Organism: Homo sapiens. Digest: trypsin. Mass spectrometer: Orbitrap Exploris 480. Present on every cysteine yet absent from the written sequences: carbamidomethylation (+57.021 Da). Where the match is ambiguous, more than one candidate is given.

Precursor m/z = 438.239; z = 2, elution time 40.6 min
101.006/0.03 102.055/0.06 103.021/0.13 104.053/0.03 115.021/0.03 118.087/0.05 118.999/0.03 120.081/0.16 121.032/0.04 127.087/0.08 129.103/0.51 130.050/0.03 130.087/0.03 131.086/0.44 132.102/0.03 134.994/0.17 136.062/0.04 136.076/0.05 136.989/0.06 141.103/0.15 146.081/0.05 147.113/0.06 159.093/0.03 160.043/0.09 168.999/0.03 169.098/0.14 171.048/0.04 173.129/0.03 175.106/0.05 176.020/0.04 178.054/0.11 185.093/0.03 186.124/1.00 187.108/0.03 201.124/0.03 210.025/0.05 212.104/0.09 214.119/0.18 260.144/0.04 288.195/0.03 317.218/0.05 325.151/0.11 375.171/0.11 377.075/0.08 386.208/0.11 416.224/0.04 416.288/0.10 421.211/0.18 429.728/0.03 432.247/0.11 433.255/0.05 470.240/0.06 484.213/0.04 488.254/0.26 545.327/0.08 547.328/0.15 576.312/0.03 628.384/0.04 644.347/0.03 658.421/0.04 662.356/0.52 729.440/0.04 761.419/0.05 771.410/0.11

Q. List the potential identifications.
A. {"NVDMKIGV": 0.99}

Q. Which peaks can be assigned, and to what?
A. {"118.09": "y1", "175.11": "y2", "288.20": "y3", "416.29": "y4", "547.33": "y5", "662.36": "y6", "761.42": "y7", "214.12": "b2", "644.35": "y6-H2O", "186.12": "a2", "429.73": "prec-NH3++", "375.17": "internal DMK", "488.25": "internal DMKI", "104.05": "imm(M)"}

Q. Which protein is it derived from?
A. CD44 antigen (CD44, P16070), residues 735 to 742.

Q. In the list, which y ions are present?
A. y1, y2, y3, y4, y5, y6 and y7.

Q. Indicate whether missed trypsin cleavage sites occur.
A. It contains 1, located after K5.